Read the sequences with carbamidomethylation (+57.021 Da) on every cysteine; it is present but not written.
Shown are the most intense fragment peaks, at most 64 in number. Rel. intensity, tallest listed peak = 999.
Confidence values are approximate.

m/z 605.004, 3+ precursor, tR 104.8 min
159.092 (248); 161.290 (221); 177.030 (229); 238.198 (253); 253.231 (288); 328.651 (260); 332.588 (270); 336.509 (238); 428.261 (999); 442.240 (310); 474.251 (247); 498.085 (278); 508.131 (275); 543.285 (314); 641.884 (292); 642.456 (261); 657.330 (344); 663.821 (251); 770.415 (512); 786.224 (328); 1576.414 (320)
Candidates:
1) LVGQVFVGGSVINDGPVR, probability 60%
2) none of these, probability 40%
Assigned peaks: 428.261 = y4, 543.285 = y5, 657.330 = y6, 770.415 = y7

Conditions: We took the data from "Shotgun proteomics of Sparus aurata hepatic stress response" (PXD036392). The sample under study is from Sparus aurata. Digestion of the proteins employed trypsin. The instrument used was Q Exactive.